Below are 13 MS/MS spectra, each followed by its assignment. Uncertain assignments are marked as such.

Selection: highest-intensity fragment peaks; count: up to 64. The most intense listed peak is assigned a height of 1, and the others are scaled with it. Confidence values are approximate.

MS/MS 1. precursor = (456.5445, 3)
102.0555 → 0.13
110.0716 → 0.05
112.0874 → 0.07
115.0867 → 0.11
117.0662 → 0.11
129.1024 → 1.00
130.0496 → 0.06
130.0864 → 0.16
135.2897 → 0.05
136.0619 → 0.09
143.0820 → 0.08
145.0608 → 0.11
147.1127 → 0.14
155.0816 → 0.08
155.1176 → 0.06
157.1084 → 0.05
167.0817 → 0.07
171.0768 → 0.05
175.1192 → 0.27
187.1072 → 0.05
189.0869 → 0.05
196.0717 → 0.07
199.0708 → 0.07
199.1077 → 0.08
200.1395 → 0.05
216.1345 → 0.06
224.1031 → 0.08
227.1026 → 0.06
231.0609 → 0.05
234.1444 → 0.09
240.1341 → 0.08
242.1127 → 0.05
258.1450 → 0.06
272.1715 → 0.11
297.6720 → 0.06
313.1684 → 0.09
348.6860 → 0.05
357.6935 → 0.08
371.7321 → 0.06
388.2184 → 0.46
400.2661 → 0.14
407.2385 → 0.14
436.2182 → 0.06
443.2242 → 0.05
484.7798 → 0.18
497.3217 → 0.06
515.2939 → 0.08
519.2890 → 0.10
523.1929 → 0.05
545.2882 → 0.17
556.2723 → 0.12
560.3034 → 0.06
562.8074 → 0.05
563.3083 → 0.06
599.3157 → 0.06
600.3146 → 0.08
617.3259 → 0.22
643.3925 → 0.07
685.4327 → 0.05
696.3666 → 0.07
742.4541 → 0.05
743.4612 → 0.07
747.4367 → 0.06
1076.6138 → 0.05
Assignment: AKGSET[+79.9663]PGATPGSK [probable, 85%]; AKGS[+79.9663]ETPGATPGSK [unlikely, 15%]
Modified residues: phosphorylation on T6; Taxon: Homo sapiens; Neutral mass: 1366.612 Da; Order taken from the database: A1-K2, G3-T6, A9-T10, P11-G12
Peak identities under the best match:
| m/z | ion |
|---|---|
| 102.0555 | imm E |
| 129.1024 | y1-H2O+ |
| 130.0864 | y1-NH3+ |
| 147.1127 | y1+ |
| 200.1395 | b2+ |
| 216.1345 | y2-H2O+ |
| 224.1031 | PGS-H2O internal |
| 234.1444 | y2+ |
| 240.1341 | b3-NH3+ |
| 242.1127 | PGS internal |
| 348.6860 | y8-H2O++ |
| 357.6935 | y8++ |
| 388.2184 | y4+ |
| 556.2723 | b6-H3PO4+ |
| 560.3034 | y6+ |
| 599.3157 | y7-H2O+ |
| 617.3259 | y7+ |
| 696.3666 | y8-H2O+ |

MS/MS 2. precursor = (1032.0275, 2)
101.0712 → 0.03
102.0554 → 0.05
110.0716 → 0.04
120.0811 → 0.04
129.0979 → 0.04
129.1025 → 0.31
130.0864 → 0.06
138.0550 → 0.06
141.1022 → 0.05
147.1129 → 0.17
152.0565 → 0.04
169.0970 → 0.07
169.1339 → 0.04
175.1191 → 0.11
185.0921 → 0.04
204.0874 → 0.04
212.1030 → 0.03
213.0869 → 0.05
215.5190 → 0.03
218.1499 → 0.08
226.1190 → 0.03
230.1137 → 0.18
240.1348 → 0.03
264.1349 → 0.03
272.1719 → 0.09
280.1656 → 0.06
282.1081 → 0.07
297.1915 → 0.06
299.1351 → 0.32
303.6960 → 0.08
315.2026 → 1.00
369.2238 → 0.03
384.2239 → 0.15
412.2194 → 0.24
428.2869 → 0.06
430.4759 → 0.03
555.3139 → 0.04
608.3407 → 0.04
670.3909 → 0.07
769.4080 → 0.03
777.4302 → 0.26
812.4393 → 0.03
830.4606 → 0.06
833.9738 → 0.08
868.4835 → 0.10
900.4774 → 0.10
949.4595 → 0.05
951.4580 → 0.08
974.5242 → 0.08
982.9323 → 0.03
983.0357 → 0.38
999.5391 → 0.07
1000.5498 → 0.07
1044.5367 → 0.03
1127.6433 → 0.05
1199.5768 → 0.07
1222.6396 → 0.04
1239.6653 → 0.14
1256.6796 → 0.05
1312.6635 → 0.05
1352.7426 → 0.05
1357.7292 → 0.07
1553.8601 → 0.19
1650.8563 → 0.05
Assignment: TQS[+79.9663]LPVTEKVTENQIPAK [confident, 99%]
Modified residues: phosphorylation on S3; Taxon: Homo sapiens; Neutral mass: 2062.040 Da; Order taken from the database: T1-Q2, P5-V6, T11-E12, N13-Q14
Peak identities:
| m/z | ion |
|---|---|
| 101.0712 | imm Q |
| 102.0554 | imm E |
| 129.1025 | y1-H2O+ |
| 130.0864 | y1-NH3+ |
| 141.1022 | PA-CO internal |
| 147.1129 | y1+ |
| 169.0970 | PA internal |
| 212.1030 | b2-H2O+ |
| 213.0869 | b2-NH3+ |
| 218.1499 | y2+ |
| 230.1137 | b2+ |
| 297.1915 | y3-H2O+ |
| 299.1351 | b3-H3PO4+ |
| 315.2026 | y3+ |
| 412.2194 | b4-H3PO4+ |
| 428.2869 | y4+ |
| 555.3139 | y10-H2O++ |
| 608.3407 | b6-H3PO4+ |
| 670.3909 | y6+ |
| 777.4302 | y14++ |
| 833.9738 | y15++ |
| 868.4835 | y16-H3PO4++ |
| 900.4774 | y8+ |
| 983.0357 | precursor-H3PO4++ |
| 999.5391 | y9+ |
| 1000.5498 | y9+ iso1 |
| 1127.6433 | y10+ |
| 1239.6653 | y11-NH3+ |
| 1256.6796 | y11+ |
| 1357.7292 | y12+ |
| 1553.8601 | y14+ |
| 1650.8563 | b15-H3PO4+ |

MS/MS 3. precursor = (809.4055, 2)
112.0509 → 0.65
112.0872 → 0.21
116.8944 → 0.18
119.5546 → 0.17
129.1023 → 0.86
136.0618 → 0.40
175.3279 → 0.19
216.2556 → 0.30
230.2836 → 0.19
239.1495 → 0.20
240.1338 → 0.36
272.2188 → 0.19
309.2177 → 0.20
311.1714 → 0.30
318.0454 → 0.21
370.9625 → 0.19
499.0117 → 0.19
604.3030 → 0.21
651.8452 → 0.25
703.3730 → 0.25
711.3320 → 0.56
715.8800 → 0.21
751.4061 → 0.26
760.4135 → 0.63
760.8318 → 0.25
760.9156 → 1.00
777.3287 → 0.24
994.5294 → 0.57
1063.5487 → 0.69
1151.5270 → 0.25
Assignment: no reliable match
Neutral mass: 1616.796 Da

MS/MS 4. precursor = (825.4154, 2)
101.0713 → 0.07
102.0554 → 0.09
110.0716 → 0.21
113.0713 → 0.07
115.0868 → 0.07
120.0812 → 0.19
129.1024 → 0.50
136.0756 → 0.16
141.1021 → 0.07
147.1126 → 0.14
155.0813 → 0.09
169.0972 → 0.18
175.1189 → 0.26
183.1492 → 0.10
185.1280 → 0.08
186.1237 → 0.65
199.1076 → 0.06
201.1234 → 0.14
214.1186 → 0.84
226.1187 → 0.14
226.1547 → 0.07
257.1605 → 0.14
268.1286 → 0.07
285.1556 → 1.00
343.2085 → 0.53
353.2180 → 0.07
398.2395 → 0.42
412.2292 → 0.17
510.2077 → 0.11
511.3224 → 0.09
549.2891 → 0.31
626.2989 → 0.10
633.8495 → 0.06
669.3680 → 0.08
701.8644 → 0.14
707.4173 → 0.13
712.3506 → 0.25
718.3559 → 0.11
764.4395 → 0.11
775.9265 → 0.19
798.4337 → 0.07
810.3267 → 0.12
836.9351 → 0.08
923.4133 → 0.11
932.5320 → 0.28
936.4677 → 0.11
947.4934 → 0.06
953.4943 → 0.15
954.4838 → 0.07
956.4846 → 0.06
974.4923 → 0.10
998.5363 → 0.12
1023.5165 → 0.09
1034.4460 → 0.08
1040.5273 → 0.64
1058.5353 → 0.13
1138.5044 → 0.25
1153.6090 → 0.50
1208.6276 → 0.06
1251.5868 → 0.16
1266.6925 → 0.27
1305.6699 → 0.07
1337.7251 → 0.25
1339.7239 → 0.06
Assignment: no peptide assigned
Neutral mass: 1648.816 Da

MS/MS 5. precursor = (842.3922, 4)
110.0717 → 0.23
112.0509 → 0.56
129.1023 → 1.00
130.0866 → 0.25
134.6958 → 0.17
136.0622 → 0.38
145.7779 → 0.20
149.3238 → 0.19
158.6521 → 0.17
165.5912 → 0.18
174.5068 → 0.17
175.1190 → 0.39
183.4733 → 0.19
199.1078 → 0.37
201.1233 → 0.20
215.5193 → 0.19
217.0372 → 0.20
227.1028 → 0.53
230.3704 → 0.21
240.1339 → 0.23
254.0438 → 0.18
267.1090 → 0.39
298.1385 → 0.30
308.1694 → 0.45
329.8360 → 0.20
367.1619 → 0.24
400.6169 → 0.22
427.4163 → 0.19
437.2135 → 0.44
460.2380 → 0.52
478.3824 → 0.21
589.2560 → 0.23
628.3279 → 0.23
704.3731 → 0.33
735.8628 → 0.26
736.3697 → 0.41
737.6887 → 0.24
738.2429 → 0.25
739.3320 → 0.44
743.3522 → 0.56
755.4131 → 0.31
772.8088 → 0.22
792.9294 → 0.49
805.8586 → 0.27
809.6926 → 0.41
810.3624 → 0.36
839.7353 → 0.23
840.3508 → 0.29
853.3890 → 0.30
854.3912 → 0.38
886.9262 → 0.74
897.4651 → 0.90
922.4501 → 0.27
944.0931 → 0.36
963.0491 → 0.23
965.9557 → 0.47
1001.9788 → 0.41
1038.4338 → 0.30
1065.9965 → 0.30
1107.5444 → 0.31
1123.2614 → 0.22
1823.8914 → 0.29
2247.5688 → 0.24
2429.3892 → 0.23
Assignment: not identified
Neutral mass: 3365.540 Da

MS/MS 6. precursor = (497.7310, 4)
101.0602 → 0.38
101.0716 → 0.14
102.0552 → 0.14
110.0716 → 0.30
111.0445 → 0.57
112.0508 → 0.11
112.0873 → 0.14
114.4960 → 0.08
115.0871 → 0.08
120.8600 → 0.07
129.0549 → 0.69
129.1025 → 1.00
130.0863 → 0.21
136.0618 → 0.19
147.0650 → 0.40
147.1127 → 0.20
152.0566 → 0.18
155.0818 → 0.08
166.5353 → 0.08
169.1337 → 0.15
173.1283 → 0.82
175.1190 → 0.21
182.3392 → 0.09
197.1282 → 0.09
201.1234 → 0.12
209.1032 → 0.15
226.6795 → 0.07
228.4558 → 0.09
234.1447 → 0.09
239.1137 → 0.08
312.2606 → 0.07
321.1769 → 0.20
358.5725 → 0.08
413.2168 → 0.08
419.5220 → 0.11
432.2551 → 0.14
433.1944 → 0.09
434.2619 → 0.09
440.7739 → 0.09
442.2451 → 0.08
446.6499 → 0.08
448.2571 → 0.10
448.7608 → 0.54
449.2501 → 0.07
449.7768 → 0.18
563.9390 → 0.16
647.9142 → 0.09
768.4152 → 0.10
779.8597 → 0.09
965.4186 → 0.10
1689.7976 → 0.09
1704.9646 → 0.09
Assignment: unassigned
Neutral mass: 1986.895 Da

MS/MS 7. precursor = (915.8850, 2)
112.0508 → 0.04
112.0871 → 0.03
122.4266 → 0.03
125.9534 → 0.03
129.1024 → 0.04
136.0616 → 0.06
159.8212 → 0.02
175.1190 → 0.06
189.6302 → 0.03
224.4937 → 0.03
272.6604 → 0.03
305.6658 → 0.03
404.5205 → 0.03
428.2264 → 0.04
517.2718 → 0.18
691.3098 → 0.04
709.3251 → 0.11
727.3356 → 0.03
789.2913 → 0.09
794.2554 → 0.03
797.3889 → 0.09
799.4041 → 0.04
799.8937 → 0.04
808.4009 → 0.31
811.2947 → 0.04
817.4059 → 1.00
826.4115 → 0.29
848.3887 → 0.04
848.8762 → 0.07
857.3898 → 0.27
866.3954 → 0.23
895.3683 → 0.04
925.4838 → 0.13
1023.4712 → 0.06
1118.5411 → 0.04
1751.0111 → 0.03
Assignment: no peptide assigned
Neutral mass: 1829.755 Da

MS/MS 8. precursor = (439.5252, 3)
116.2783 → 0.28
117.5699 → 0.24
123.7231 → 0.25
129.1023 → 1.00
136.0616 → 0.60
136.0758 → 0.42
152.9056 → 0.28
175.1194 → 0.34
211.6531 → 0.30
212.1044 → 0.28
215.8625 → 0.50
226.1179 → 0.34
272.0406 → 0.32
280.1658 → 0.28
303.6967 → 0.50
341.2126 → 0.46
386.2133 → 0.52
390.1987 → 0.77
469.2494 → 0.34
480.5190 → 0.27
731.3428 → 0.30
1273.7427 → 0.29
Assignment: unassigned
Neutral mass: 1315.554 Da

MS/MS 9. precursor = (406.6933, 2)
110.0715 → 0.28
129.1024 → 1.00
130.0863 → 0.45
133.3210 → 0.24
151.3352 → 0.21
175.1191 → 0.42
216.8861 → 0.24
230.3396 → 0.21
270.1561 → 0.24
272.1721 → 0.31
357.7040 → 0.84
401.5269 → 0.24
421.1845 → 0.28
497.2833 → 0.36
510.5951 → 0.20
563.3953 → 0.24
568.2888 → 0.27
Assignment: no confident match
Neutral mass: 811.372 Da

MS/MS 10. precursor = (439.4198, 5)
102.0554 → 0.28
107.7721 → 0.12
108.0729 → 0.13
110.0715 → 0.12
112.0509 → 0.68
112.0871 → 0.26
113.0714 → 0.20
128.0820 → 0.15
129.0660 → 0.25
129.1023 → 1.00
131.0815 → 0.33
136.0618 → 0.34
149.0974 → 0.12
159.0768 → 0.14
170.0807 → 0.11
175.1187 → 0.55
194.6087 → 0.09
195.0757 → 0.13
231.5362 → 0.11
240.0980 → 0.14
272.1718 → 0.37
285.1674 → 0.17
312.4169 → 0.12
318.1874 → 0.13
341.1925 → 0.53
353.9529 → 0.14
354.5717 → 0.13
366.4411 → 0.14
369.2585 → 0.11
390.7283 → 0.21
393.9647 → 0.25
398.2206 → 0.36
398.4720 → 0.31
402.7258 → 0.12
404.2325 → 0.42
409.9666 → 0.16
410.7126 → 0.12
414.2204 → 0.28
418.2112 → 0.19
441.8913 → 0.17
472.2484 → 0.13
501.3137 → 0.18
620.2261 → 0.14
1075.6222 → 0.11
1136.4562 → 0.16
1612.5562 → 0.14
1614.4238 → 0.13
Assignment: unidentified
Neutral mass: 2192.063 Da

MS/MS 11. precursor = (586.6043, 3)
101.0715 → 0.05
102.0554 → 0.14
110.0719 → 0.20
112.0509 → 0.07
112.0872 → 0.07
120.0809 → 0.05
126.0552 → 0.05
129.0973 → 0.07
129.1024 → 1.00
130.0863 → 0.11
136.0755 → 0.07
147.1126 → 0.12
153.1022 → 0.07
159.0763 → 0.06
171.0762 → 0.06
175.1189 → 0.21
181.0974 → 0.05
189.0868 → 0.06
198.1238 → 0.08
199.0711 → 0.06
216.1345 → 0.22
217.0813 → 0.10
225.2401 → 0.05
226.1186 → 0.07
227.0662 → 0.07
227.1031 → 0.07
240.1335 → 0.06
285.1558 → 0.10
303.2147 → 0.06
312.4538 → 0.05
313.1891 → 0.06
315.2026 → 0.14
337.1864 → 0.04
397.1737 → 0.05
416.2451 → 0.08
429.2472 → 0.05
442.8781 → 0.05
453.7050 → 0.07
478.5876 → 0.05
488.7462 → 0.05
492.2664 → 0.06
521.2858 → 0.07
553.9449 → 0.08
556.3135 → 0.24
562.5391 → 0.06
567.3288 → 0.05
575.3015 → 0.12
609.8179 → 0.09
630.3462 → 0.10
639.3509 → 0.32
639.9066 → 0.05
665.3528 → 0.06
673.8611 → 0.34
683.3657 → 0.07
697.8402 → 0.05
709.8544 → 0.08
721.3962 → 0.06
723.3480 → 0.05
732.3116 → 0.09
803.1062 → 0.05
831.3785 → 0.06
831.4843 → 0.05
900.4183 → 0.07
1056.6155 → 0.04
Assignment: not identified
Neutral mass: 1756.791 Da

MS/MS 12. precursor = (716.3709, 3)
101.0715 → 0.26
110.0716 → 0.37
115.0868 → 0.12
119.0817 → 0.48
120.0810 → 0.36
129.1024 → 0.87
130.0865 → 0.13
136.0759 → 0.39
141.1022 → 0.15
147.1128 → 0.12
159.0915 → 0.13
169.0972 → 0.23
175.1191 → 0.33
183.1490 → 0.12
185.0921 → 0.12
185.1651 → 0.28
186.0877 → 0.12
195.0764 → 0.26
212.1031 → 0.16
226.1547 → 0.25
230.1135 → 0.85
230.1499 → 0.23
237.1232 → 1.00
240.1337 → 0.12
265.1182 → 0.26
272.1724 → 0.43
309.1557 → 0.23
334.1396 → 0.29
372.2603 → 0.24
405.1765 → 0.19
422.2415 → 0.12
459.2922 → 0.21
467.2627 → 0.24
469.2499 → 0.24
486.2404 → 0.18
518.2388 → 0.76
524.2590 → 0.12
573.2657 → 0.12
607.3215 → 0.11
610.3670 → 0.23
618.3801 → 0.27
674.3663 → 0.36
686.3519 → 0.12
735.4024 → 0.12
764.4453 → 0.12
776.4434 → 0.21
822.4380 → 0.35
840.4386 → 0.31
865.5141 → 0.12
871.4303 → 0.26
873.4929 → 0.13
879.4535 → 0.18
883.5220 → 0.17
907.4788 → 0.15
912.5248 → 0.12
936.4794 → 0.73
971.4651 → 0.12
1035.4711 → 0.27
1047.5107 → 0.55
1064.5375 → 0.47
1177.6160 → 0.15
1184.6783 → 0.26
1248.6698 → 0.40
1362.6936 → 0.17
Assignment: unknown
Neutral mass: 2146.091 Da

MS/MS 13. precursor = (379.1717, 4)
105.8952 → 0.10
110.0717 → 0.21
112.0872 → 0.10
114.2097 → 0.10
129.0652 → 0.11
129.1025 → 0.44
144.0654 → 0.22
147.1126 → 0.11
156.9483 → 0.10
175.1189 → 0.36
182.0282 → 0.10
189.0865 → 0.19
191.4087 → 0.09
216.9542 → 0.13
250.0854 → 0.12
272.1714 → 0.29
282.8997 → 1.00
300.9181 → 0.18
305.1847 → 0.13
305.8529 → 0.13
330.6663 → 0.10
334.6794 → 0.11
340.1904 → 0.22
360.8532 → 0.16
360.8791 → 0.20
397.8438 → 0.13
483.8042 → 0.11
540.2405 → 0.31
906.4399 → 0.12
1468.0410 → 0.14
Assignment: unidentified
Neutral mass: 1512.658 Da

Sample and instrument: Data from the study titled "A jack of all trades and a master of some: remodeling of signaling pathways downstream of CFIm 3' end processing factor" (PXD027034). This sample is of Homo sapiens origin. For these measurements the instrument was Q Exactive HF.